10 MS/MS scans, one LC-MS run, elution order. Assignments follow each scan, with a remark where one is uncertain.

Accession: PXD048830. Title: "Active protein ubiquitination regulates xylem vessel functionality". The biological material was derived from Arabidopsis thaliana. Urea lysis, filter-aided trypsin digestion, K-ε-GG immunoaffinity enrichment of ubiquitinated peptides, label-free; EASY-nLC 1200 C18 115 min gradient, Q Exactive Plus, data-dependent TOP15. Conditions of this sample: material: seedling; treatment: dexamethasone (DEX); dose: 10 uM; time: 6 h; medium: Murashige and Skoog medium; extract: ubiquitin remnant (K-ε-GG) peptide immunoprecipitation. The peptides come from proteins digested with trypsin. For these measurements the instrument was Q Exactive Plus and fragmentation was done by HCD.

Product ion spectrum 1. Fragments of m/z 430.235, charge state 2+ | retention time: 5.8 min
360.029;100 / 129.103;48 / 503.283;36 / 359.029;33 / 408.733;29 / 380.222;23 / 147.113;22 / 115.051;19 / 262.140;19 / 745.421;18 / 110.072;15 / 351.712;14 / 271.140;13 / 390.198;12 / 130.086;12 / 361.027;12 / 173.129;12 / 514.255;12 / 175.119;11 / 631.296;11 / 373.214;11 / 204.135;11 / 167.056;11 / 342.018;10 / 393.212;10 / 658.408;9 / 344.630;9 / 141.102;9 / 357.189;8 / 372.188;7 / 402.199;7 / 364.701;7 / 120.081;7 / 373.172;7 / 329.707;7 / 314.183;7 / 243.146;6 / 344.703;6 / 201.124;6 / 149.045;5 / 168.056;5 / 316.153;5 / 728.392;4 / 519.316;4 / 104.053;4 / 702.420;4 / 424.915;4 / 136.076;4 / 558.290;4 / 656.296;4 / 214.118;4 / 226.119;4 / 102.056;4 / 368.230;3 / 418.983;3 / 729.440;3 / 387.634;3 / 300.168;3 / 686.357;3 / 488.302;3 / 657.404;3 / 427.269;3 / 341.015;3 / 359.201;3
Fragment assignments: no assignments
Ranking: not identified

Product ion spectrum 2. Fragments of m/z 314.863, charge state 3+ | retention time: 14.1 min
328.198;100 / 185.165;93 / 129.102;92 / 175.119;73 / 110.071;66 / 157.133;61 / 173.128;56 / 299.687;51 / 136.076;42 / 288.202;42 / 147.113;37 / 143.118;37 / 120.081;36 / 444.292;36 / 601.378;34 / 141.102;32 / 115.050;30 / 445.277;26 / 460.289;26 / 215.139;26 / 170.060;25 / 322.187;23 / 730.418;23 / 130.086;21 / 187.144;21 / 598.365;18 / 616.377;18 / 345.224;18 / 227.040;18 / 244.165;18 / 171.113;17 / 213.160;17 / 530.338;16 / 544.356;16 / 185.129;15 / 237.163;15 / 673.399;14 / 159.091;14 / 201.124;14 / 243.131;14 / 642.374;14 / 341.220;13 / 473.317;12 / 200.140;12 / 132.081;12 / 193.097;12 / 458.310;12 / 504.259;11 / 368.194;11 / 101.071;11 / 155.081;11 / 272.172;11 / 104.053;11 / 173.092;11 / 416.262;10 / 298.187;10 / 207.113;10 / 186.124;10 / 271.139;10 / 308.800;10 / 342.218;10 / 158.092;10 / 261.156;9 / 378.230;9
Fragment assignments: 175.119 [y1 +R], 288.202 [y2 +I], 345.224 [y3 +G], 473.317 [y4 +K], 237.163 [y4++], 730.418 [y6 +QE], 213.160 [b2 +VL], 341.220 [b3 +Q], 598.365 [b5 +EK], 299.687 [b5++], 328.198 [b6++ +G], 158.092 [y1-NH3], 185.165 [a2], 101.071 [imm(Q)]
Ranking:
1. VLQEKGIR, probability 80%

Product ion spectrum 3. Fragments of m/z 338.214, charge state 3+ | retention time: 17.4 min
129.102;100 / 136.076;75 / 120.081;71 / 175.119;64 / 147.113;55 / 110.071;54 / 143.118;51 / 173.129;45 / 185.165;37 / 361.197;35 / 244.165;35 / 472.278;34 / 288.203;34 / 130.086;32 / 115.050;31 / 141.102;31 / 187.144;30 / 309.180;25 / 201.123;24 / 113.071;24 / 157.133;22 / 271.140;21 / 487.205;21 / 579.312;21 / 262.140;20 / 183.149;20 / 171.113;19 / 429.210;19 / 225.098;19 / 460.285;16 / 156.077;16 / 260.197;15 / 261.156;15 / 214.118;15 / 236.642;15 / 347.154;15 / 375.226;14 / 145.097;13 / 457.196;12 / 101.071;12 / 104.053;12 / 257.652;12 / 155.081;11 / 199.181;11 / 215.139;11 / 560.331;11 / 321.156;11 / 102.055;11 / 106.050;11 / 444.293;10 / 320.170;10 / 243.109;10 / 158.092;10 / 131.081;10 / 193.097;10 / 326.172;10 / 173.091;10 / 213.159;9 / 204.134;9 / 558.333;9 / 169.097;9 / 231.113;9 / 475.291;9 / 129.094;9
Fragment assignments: 175.119 [y1 +R], 288.203 [y2 +L], 257.652 [y4++ +PE], 129.102 [b2++ +KK], 158.092 [y1-NH3], 102.055 [imm(E)]
Ranking:
1. KKK(gg)PELR, probability 25%
2. KK(gg)KPELR, probability 15%
The doubt is over which residue is modified.

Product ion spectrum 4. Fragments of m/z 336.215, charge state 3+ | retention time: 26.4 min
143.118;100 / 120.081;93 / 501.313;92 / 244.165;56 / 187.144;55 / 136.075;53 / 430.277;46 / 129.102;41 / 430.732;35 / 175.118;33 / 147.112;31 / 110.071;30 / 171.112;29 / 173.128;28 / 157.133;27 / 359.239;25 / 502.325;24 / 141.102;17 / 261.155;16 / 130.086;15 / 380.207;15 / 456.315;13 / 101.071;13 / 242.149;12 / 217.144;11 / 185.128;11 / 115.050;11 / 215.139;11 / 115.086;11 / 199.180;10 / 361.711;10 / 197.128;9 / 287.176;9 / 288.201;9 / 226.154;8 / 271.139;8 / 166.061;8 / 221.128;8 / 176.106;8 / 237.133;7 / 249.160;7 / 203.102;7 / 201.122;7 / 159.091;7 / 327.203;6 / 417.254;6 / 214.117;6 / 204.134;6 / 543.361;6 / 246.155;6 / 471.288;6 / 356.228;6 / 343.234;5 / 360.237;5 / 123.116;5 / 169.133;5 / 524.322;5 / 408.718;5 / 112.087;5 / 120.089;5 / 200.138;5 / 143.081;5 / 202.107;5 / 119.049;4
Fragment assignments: no assignments
Ranking: no reliable match

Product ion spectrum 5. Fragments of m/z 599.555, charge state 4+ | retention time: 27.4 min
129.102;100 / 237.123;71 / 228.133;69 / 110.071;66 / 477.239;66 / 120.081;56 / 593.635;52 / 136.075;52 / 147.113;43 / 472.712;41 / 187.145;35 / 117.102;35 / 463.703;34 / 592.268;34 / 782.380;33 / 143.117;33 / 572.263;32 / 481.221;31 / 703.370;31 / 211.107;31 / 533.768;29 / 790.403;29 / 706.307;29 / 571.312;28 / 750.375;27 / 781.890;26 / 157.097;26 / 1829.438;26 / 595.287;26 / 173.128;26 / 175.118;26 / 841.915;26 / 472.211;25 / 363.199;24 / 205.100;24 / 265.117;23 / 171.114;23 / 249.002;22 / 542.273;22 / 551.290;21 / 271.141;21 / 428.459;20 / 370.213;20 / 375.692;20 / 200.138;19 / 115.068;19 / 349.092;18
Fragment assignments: 175.118 [y1 +R], 363.199 [y3 +TS], 477.239 [y4 +N], 592.268 [y5 +D], 706.307 [y6 +N], 481.221 [y9++ +PGT], 750.375 [y14++], 228.133 [b2 +VQ], 472.211 [y9-H2O++], 472.712 [y9-NH3++], 790.403 [y15-NH3++], 211.107 [b2-NH3], 200.138 [a2], 595.287 [precursor-NH3++++], 572.263 [internal AEK(gg)E]
Ranking:
1. VQAEK(gg)EPIRPTAPGTNDNTSR, probability 90%
Intensity explained: 32%
Bonds covered: 8 of 20
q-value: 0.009

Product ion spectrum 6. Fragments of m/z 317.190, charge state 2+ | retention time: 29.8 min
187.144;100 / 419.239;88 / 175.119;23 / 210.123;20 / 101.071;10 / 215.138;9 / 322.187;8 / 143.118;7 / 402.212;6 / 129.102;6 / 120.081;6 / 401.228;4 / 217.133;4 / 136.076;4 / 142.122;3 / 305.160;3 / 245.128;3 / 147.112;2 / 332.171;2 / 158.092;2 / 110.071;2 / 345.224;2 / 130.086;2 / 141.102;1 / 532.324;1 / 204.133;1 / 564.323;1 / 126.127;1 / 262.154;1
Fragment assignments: no assignments
Ranking: no peptide assigned

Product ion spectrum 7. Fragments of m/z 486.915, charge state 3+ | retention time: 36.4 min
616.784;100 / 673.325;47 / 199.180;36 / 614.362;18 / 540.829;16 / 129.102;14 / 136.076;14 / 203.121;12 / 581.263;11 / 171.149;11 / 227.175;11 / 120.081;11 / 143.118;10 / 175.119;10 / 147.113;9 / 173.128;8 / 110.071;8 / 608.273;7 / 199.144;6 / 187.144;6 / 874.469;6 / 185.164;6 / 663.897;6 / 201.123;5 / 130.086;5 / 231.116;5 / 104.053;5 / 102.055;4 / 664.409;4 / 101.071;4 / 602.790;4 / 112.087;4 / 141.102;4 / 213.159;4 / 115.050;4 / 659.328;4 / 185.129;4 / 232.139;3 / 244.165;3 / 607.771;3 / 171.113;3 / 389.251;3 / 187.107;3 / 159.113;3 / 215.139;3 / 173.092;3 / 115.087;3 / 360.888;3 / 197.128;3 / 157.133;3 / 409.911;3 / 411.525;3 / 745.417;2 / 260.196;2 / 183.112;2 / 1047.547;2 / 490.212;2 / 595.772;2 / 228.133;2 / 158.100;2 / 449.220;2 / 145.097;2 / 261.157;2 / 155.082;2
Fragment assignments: no assignments
Ranking: unidentified

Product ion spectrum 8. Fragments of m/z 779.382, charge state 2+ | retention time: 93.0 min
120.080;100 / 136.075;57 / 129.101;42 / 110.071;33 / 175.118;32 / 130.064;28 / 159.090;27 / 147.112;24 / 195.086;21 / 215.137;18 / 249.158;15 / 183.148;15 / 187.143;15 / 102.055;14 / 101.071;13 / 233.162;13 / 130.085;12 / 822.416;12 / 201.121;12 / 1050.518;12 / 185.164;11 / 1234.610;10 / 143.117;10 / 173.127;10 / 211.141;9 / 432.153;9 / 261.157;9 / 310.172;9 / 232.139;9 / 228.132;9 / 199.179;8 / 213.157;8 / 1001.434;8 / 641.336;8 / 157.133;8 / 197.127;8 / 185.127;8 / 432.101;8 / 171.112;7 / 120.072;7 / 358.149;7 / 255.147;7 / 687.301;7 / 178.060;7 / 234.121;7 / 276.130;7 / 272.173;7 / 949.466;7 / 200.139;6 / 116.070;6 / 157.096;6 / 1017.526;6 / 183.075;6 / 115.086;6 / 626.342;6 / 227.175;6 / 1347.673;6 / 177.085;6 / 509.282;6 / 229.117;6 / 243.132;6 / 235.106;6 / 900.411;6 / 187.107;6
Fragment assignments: no assignments
Ranking: no peptide assigned

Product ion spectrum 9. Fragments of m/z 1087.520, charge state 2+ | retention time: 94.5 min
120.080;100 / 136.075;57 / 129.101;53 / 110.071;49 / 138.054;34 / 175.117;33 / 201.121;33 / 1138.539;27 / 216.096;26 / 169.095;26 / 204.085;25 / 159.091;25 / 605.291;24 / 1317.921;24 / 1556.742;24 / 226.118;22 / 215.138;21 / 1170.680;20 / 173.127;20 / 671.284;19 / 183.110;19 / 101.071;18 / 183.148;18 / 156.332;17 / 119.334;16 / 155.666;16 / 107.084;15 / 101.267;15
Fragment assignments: no assignments
Ranking: unidentified

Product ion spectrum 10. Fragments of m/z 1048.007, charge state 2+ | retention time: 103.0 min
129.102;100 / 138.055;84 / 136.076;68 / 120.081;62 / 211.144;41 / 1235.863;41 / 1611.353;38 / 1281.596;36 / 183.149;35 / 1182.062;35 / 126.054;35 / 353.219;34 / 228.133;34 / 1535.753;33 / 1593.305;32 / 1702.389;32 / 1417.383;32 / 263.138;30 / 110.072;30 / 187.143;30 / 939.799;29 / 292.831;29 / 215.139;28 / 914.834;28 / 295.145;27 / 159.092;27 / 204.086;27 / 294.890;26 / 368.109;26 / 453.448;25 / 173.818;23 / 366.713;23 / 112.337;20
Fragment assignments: no assignments
Ranking: not identified